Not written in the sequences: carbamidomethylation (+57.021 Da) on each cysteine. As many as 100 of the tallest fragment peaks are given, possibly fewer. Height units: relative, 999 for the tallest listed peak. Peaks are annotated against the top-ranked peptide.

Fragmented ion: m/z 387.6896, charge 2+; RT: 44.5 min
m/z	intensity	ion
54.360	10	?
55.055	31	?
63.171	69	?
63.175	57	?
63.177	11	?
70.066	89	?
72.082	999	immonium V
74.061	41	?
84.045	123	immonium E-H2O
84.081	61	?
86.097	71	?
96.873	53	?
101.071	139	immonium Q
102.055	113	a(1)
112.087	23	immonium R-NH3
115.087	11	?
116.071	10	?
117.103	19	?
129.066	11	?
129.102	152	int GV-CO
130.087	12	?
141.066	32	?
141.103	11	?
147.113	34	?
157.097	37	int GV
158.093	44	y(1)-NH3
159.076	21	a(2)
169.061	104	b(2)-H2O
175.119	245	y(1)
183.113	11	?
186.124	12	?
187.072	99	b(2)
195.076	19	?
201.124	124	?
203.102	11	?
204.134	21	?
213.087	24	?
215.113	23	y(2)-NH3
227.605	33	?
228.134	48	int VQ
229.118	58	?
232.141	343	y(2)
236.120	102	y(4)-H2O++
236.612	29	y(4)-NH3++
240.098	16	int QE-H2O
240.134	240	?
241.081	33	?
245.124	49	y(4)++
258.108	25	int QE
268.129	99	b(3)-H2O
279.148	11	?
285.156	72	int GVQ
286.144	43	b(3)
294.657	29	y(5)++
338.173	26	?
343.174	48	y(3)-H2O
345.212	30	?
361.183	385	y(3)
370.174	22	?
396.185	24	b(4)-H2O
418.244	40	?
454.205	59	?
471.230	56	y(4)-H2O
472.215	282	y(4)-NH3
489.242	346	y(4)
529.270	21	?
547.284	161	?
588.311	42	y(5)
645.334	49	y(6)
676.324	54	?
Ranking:
1. EGVQEGR - 0.99
Modified residues: none
Theoretical neutral mass: 773.3668 Da
Mass error: -2.8 ppm
Share of listed intensity explained: 72%
Bond coverage: 6 of 6
Precursor neutral mass: 773.365 Da
Residues whose order the peaks leave open: none

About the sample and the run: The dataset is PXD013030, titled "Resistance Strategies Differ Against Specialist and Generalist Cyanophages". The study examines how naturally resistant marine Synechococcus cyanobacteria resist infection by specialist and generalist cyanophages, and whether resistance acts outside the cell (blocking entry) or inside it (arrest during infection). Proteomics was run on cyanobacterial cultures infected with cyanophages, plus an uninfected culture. Sample conditions: organism: Synechococcus; treatment: cyanophage infection. The proteins had been digested by trypsin. How were the spectra acquired? On Q Exactive, using HCD.